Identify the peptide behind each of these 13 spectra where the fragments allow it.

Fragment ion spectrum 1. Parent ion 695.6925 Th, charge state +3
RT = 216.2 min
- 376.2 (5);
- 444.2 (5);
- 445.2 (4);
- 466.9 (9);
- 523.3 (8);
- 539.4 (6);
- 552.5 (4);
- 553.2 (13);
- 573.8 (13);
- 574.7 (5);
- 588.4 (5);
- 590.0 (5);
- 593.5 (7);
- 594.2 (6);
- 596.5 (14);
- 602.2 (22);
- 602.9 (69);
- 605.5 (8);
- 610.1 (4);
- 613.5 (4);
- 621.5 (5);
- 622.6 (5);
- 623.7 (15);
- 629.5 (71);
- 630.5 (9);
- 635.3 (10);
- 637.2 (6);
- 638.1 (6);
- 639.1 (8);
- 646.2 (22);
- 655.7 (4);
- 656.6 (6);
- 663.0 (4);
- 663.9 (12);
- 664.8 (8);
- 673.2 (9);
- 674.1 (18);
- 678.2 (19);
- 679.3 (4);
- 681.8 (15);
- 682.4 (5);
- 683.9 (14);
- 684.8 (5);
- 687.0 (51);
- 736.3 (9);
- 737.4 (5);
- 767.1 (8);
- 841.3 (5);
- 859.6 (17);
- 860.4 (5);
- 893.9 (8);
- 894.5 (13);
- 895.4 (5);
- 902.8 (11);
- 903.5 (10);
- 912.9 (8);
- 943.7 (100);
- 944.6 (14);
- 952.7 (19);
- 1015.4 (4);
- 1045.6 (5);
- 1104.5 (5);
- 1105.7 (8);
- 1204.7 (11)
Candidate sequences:
* [TMT6plex]-AALGYNILTQEEGQSVY (confidence 0.60)
Marked peaks: 466.9 -> b7++ | 523.3 -> b8++ | 553.2 -> y5+ | 573.8 -> b9++ | 682.4 -> y6+ | 767.1 -> b12++ | 859.6 -> b14++ | 902.8 -> b15++ | 943.7 -> b16-H2O++ | 952.7 -> b16++ | 1045.6 -> b8+

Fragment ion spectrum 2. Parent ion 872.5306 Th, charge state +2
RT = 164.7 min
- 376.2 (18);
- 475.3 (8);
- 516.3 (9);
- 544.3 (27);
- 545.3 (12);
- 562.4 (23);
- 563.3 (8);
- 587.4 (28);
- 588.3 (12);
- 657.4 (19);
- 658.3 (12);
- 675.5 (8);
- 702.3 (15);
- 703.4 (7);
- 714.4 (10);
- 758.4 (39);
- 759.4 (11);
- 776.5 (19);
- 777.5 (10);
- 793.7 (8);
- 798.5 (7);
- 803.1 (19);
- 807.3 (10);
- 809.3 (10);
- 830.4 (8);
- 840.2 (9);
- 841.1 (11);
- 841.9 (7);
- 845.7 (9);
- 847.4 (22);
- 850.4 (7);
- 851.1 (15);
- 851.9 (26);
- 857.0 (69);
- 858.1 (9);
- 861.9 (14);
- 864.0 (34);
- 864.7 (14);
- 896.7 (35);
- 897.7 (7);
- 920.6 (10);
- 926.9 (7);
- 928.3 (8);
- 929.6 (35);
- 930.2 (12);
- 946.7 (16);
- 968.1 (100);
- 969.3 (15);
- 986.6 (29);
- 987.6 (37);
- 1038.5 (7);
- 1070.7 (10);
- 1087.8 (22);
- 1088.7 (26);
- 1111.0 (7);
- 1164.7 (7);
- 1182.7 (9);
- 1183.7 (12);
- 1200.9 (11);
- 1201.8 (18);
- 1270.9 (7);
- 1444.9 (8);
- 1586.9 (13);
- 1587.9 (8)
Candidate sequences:
* [TMT6plex]-ANEITPITISVK[TMT6plex] (confidence 0.99)
Marked peaks: 376.2 -> y1+ | 475.3 -> y2+ | 516.3 -> a3+ | 544.3 -> b3+ | 562.4 -> y3+ | 563.3 -> y3+ isotope | 657.4 -> b4+ | 675.5 -> y4+ | 758.4 -> b5+ | 759.4 -> b5+ isotope | 776.5 -> y5+ | 777.5 -> y5+ isotope | 864.0 -> p-H2O++ | 986.6 -> y7+ | 1070.7 -> y8-NH3+ | 1087.8 -> y8+ | 1164.7 -> b9-H2O+ | 1182.7 -> b9+ or y9-H2O+ | 1183.7 -> y9-NH3+ | 1200.9 -> y9+

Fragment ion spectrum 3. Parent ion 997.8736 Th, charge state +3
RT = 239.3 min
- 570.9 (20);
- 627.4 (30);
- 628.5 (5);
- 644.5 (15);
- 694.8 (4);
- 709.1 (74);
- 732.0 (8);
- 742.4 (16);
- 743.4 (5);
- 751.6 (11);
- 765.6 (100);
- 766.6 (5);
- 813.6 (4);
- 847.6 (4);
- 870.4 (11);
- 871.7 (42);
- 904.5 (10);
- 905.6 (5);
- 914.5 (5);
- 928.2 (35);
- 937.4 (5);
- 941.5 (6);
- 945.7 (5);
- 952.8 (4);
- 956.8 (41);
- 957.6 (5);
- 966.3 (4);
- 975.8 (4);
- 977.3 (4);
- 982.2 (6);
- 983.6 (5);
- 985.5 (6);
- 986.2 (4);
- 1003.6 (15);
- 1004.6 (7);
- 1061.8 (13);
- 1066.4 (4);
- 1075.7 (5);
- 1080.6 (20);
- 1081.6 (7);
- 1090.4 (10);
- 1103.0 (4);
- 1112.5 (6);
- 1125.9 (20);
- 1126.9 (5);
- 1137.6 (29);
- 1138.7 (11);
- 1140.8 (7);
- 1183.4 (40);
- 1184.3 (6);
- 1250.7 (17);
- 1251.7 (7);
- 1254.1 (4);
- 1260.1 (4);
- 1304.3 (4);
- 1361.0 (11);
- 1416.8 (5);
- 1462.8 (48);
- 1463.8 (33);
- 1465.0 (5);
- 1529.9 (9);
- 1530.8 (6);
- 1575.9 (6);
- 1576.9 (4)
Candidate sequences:
* [TMT6plex]-AIRLTPVDC[Carbamidomethyl]GSSGGSGTWSRSGPPK[TMT6plex] at M+3 (confidence 0.55)
Marked peaks: 627.4 -> y4+ | 694.8 -> y11++ | 870.4 -> y6+ | 1103.0 -> y20++

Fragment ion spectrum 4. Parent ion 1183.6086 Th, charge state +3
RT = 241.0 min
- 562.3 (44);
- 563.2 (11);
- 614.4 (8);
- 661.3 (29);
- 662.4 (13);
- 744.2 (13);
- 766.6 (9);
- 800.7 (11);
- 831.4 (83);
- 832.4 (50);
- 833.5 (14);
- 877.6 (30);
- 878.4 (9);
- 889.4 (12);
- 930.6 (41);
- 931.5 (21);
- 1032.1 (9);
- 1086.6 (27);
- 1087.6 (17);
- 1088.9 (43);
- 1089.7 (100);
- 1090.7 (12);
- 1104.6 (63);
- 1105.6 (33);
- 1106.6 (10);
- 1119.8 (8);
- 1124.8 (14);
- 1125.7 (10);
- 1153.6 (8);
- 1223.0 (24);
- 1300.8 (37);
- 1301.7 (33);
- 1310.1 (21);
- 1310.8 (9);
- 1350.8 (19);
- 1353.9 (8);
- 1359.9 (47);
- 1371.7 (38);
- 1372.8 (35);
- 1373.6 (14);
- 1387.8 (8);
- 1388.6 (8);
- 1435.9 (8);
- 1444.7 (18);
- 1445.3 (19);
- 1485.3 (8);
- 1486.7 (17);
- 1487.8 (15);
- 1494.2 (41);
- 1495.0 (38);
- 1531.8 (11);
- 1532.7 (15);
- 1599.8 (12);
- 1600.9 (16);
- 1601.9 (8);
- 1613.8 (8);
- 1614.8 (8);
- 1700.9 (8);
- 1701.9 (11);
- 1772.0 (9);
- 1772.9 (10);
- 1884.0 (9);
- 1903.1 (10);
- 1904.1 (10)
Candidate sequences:
* [TMT6plex]-SILATSSSQPVWLTAMN[Deamidated]C[Carbamidomethyl]PTSGVVGLVNC[Carbamidomethyl]LR (confidence 0.80)
* [TMT6plex]-SILATSSSQ[Deamidated]PVWLTAMNC[Carbamidomethyl]PTSGVVGLVNC[Carbamidomethyl]LR (confidence 0.10)
The doubt is over which residue is modified.
Marked peaks (top candidate): 562.3 -> y4+ | 563.2 -> y4+ isotope | 614.4 -> b4+ | 661.3 -> y5+ | 662.4 -> y5+ isotope | 766.6 -> y14++ | 831.4 -> y7+ | 832.4 -> y7+ isotope | 877.6 -> b15-H2O++ | 889.4 -> y16++ or b7+ | 930.6 -> y8+ | 931.5 -> y8+ isotope | 1032.1 -> y19++ | 1086.6 -> y10+ | 1089.7 -> b18++ | 1104.6 -> b9+ | 1105.6 -> b9+ isotope | 1223.0 -> y22++ or b21-H2O++ | 1300.8 -> b11+ | 1301.7 -> b11+ isotope | 1310.1 -> b23++ | 1350.8 -> b24-H2O++ | 1353.9 -> y13-H2O+ | 1359.9 -> b24++ | 1371.7 -> y13+ | 1372.8 -> y13+ isotope | 1388.6 -> b25++ | 1435.9 -> b26-H2O++ | 1444.7 -> b26++ | 1485.3 -> b27-H2O++ | 1486.7 -> b12+ | 1487.8 -> b12+ isotope | 1494.2 -> b27++ | 1531.8 -> y14+ | 1599.8 -> b13+ | 1700.9 -> b14+ | 1772.0 -> b15+ | 1772.9 -> b15+ isotope | 1903.1 -> b16+ | 1904.1 -> b16+ isotope

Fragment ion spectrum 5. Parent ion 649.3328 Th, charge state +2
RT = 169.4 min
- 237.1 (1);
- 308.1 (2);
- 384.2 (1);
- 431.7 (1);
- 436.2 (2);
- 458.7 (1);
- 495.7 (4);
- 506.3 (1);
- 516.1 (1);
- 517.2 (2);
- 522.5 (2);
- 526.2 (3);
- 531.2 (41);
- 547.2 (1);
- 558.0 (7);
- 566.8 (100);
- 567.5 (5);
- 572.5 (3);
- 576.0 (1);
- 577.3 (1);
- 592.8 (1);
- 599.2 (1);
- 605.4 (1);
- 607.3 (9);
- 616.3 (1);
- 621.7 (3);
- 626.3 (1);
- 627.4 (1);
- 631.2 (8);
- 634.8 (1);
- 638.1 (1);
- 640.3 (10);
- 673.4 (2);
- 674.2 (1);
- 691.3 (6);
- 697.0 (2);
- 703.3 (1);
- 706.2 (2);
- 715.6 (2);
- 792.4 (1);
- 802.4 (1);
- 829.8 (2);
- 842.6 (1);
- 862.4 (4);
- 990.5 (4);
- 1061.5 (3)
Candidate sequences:
* [TMT6plex]-EFTPSAQAAF (confidence 0.90)
Marked peaks: 607.3 -> b3+ | 640.3 -> p-H2O++ | 691.3 -> y7+ | 862.4 -> b6+ | 990.5 -> b7+ | 1061.5 -> b8+

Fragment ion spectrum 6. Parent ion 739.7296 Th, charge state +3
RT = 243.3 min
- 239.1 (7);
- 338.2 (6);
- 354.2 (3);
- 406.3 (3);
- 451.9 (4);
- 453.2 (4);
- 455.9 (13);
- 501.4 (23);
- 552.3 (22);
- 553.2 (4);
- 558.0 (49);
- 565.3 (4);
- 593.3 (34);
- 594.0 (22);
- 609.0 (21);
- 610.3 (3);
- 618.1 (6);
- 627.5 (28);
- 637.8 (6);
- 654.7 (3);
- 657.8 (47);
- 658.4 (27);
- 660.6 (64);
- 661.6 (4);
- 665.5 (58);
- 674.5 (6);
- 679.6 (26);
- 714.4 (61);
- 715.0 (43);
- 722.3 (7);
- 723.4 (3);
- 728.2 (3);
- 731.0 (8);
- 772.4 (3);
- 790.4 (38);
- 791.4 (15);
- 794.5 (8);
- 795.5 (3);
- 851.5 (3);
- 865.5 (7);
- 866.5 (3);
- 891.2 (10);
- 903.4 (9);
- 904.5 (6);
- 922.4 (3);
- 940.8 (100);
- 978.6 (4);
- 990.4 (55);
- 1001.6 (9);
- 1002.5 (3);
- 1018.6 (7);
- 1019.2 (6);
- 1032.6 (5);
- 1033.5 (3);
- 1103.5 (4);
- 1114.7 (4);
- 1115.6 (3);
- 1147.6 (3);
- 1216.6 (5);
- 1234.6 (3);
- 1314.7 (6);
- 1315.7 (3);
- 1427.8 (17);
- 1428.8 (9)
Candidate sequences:
* [TMT6plex]-EALAQC[Carbamidomethyl]VLAEIPQQVVGY (confidence 0.90)
Marked peaks: 239.1 -> y2+ | 338.2 -> y3+ | 501.4 -> b7++ | 558.0 -> b8++ | 565.3 -> y5+ | 593.3 -> b9++ | 657.8 -> b10++ | 714.4 -> b11++ | 772.4 -> y7-H2O+ | 790.4 -> y7+ | 791.4 -> y7+ isotope | 891.2 -> b14++ | 903.4 -> y8+ | 904.5 -> y8+ isotope | 940.8 -> b15++ | 990.4 -> b16++ | 1001.6 -> b7+ | 1002.5 -> b7+ isotope | 1018.6 -> b17++ | 1032.6 -> y9+ | 1033.5 -> y9+ isotope | 1103.5 -> y10+ | 1114.7 -> b8+ | 1115.6 -> b8+ isotope | 1216.6 -> y11+ | 1314.7 -> b10+ | 1427.8 -> b11+ | 1428.8 -> b11+ isotope

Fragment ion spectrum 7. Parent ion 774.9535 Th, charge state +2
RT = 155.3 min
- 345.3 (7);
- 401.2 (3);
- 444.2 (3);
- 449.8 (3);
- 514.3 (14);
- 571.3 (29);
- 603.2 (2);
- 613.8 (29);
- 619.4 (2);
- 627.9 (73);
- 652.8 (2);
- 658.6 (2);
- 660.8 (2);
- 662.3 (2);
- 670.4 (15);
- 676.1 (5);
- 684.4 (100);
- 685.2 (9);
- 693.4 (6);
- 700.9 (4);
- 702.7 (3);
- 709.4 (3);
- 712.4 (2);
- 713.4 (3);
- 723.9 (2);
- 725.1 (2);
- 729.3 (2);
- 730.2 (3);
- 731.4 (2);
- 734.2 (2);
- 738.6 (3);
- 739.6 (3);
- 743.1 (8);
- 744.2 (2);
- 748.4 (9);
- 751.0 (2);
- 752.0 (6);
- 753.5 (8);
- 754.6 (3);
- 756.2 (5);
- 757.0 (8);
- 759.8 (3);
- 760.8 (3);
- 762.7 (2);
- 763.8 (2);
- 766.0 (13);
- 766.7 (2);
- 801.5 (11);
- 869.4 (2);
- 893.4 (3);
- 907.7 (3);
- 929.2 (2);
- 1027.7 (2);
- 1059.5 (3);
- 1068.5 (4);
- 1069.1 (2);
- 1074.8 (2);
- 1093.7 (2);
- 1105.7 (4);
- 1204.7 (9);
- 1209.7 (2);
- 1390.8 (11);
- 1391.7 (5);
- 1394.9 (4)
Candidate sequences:
* [TMT6plex]-DVK[TMT6plex]PENLLY (confidence 0.99)
Marked peaks: 345.3 -> b1+ | 444.2 -> b2+ | 514.3 -> b5++ | 571.3 -> b6++ | 627.9 -> b7++ | 684.4 -> b8++ | 748.4 -> y6+ | 766.0 -> p-H2O++ | 801.5 -> b3+ | 1027.7 -> b5+ | 1105.7 -> y7+ | 1204.7 -> y8+

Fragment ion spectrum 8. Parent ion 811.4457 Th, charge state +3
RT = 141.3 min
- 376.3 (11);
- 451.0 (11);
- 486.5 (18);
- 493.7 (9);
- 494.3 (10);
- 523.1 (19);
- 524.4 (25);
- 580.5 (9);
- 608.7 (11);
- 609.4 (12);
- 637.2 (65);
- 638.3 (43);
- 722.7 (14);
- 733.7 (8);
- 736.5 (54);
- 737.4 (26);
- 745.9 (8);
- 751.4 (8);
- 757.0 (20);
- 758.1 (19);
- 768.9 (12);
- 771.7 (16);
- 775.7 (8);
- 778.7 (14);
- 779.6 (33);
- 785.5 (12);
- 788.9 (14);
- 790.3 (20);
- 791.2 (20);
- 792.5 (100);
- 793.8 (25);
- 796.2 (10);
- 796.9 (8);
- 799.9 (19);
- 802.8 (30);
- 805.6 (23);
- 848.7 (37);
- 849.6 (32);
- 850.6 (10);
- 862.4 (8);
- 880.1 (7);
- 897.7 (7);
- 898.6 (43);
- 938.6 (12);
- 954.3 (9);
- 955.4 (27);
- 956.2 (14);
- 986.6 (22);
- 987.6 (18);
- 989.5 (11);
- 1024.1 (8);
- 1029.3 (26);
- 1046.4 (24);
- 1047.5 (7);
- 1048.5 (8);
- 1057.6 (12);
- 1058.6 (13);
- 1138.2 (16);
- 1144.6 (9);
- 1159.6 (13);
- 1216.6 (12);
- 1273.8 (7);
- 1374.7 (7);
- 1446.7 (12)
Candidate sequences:
* [TMT6plex]-GVSSQETAGIGASAHLVN[Deamidated]FK[TMT6plex] (confidence 0.40)
Marked peaks: 376.3 -> y1+ | 494.3 -> y6++ | 523.1 -> y2+ | 580.5 -> b10++ | 608.7 -> b11++ or y9++ | 637.2 -> y10++ | 638.3 -> y3+ | 737.4 -> y4+ | 805.6 -> p-H2O+++ | 848.7 -> b16++ | 897.7 -> b17++ | 955.4 -> b18++ | 989.5 -> b8+ | 1024.1 -> y18++ | 1046.4 -> b9+ | 1047.5 -> b9+ isotope | 1058.6 -> y7+ | 1159.6 -> b10+ | 1216.6 -> y9+ or b11+ | 1273.8 -> y10+ | 1374.7 -> b13+

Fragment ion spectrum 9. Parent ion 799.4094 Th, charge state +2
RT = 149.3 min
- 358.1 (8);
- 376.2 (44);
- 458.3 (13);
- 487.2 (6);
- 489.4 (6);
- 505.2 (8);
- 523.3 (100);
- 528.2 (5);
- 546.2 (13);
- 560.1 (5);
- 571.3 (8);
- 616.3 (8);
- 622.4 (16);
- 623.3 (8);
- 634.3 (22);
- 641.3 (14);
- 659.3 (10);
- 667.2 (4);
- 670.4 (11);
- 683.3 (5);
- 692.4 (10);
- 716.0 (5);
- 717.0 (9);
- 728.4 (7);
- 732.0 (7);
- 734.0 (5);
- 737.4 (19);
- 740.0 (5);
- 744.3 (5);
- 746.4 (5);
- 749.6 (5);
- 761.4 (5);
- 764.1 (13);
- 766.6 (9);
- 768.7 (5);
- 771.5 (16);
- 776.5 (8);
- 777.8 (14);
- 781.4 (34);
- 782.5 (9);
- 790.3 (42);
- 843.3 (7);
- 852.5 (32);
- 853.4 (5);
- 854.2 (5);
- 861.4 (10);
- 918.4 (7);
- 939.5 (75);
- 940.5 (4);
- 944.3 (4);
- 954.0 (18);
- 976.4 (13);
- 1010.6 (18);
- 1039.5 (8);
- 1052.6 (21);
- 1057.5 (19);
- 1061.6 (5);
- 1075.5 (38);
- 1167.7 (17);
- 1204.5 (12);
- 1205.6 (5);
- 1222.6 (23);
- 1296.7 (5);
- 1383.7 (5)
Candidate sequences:
* LTSEDLSDDVFK[TMT6plex] (confidence 0.99)
Marked peaks: 376.2 -> y1+ | 523.3 -> y2+ | 528.2 -> b5-H2O+ | 546.2 -> b5+ | 622.4 -> y3+ | 623.3 -> y3+ isotope | 641.3 -> b6-H2O+ | 659.3 -> b6+ | 692.4 -> y10++ | 728.4 -> b7-H2O+ | 737.4 -> y4+ | 746.4 -> b7+ | 790.3 -> p-H2O++ | 843.3 -> b8-H2O+ | 852.5 -> y5+ | 853.4 -> y5+ isotope | 861.4 -> b8+ | 939.5 -> y6+ | 940.5 -> y6+ isotope | 976.4 -> b9+ | 1052.6 -> y7+ | 1057.5 -> b10-H2O+ | 1075.5 -> b10+ | 1167.7 -> y8+ | 1204.5 -> b11-H2O+ | 1205.6 -> b11-H2O+ isotope | 1222.6 -> b11+ | 1296.7 -> y9+ | 1383.7 -> y10+

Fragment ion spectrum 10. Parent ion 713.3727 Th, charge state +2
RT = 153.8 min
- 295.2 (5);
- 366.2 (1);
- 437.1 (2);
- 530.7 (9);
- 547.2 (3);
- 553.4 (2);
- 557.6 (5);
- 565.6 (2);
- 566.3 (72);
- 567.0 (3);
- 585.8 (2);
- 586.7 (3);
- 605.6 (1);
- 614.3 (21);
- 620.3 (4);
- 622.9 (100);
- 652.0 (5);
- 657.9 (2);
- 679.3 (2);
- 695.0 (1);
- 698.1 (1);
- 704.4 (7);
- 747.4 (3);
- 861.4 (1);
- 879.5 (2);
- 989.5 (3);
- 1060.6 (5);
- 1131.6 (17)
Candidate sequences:
* [TMT6plex]-DTTSLNQAALY (confidence 0.90)
Marked peaks: 295.2 -> y2+ | 366.2 -> y3+ | 547.2 -> b3+ | 679.3 -> y6+ | 704.4 -> p-H2O++ | 747.4 -> b5+ | 989.5 -> b7+ | 1060.6 -> b8+ | 1131.6 -> b9+

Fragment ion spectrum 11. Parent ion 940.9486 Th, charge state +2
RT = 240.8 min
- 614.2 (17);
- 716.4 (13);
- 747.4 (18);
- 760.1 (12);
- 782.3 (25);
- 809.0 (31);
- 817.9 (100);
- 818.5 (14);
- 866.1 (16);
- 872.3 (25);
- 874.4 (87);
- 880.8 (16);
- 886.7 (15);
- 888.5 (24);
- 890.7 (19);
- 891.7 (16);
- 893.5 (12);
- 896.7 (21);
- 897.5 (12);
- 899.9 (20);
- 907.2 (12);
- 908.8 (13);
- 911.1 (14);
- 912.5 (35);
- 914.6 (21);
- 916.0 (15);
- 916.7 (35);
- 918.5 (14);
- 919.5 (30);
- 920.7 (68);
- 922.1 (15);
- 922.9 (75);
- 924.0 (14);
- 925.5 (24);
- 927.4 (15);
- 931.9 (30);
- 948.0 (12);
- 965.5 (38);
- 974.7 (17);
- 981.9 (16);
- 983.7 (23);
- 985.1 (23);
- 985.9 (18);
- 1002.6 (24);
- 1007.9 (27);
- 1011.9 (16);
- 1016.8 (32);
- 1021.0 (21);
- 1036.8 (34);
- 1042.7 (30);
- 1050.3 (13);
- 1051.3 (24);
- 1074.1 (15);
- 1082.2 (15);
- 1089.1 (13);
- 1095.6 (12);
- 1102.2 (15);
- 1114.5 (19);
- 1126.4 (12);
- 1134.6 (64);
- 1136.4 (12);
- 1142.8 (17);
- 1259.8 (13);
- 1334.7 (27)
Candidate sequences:
* [TMT6plex]-LLEDGDDFSLNDALD (confidence 0.45)
Marked peaks: 747.4 -> y7+ | 872.3 -> b6+ | 931.9 -> p-H2O++ | 1134.6 -> b8+ | 1334.7 -> b10+

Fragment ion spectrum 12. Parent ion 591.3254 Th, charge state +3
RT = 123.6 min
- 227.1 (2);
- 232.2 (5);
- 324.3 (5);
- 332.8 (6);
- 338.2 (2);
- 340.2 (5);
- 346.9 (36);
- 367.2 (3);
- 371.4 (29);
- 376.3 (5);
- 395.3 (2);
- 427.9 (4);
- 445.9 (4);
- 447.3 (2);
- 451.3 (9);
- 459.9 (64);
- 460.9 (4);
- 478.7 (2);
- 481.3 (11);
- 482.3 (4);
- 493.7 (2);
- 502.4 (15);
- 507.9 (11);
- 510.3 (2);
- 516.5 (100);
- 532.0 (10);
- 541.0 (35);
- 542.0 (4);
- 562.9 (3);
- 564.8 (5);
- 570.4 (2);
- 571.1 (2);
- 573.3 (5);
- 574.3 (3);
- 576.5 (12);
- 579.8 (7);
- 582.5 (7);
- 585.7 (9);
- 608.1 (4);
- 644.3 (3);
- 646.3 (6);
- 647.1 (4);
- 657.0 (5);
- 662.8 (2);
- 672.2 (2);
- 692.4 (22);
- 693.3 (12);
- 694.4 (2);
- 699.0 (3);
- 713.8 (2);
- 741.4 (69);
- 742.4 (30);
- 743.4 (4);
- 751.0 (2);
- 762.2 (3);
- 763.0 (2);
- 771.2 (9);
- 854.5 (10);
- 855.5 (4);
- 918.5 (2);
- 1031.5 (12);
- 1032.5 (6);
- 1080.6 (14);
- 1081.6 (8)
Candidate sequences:
* [TMT6plex]-HNPNPEIPALLDGR (confidence 0.99)
Marked peaks: 232.2 -> y2+ | 346.9 -> b4++ | 367.2 -> b1+ | 371.4 -> y7++ | 395.3 -> b5++ | 427.9 -> y8++ | 459.9 -> b6++ | 481.3 -> b2+ | 482.3 -> b2+ isotope | 516.5 -> b7++ | 532.0 -> y10-H2O++ | 541.0 -> y10++ | 564.8 -> b8++ | 573.3 -> y5+ | 585.7 -> p-H2O+++ | 644.3 -> y6+ | 646.3 -> y12++ | 657.0 -> b10++ | 692.4 -> b4+ | 693.3 -> b4+ isotope | 741.4 -> y7+ | 742.4 -> y7+ isotope | 771.2 -> b12++ | 854.5 -> y8+ | 855.5 -> y8+ isotope | 918.5 -> b6+ | 1031.5 -> b7+ | 1032.5 -> b7+ isotope | 1080.6 -> y10+ | 1081.6 -> y10+ isotope

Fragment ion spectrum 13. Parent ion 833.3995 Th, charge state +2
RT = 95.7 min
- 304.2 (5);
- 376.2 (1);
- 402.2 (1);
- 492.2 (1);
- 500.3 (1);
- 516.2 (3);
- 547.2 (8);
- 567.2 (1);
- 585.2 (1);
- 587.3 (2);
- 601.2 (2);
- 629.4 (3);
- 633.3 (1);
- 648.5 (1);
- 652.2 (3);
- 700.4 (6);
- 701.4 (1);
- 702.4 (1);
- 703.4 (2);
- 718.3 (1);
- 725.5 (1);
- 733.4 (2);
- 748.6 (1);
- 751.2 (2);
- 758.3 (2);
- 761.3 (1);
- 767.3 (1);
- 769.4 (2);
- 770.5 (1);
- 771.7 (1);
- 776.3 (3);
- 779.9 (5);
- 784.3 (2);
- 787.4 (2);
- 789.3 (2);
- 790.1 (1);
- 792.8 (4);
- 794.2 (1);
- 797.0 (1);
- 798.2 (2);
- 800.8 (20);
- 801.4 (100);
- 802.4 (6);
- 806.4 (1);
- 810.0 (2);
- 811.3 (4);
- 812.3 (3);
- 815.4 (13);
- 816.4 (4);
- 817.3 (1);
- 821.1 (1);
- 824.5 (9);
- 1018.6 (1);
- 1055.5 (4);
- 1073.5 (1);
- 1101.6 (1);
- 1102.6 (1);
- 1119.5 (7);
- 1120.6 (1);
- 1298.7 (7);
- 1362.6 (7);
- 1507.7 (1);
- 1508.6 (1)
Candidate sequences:
* [TMT6plex]-TAM[Oxidation]VIENDAGDER (confidence 0.70)
Marked peaks: 304.2 -> y2+ | 547.2 -> y5+ | 733.4 -> a5+ | 776.3 -> y7+ | 824.5 -> p-H2O++ | 1119.5 -> b8+ | 1120.6 -> b8+ isotope | 1362.6 -> b11+

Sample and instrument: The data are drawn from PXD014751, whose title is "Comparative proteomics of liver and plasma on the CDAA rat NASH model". The sample derives from Rattus norvegicus. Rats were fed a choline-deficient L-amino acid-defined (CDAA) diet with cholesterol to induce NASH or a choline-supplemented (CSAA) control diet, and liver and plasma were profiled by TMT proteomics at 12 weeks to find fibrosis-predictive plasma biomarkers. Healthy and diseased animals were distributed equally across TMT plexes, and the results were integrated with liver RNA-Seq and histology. The sample: strain: Han Wistar (RjHan:WI); time: 12 weeks on diet; diet: CDAA and CSAA animals mixed in one TMT plex. Cleavage enzyme: trypsin. Spectra were acquired by CID fragmentation; the instrument was Orbitrap Fusion Lumos. Fragments were measured at unit resolution, so match them within 0.5 m/z.